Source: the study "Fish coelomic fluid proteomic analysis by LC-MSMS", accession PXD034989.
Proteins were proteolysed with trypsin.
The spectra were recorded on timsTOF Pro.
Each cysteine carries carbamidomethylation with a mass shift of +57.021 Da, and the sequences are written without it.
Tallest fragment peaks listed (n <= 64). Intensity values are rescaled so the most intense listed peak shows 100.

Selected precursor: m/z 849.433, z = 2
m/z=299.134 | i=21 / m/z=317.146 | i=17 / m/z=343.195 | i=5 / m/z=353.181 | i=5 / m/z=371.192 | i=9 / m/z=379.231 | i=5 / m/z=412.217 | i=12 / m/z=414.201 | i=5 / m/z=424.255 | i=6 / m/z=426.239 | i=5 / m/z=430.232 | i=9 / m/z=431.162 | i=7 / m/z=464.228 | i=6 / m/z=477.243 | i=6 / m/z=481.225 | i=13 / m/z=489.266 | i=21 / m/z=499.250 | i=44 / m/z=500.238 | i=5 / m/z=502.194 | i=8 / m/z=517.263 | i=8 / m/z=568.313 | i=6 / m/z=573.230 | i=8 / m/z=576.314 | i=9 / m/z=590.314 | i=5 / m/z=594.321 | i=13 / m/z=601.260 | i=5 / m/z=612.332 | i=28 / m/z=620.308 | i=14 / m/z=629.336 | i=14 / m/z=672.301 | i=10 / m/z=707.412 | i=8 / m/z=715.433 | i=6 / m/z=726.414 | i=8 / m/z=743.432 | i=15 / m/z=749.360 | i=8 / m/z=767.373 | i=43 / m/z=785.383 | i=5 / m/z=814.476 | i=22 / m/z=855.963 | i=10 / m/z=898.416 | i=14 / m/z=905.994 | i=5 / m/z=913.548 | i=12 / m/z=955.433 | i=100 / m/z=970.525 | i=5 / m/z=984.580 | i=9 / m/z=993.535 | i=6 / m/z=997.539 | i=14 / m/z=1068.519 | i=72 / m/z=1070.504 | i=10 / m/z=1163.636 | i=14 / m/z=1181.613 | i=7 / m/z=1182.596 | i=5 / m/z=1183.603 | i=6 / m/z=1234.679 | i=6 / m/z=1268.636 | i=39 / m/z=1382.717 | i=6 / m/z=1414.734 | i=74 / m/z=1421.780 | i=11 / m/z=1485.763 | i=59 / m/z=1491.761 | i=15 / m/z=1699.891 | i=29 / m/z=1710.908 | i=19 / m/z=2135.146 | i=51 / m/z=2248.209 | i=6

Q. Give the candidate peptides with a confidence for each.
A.
1. STQISILGMFMGIDGK: secure

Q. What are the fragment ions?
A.
y9	955.43
y10	1068.52
b5-H2O	499.25
y7	767.37
y12	1268.64
b6-H2O	612.33
b3-H2O	299.13
y5	489.27
b3	317.15
y14-H2O	1491.76
b7	743.43
y6	620.31
y8	898.42
b4-H2O	412.22
b4	430.23
b5	517.26
b7-NH3	726.41
y7-H2O	749.36
y11	1181.61
a7	715.43
internal TQI	343.20
b5-NH3	500.24
Looks chimeric with: VEALPVEVPEHIAAVSFETLAVAR (3+, m/z 849.80): y9 993.54, y11 1163.64, y12 1234.68, y16 1710.91, y20 2135.15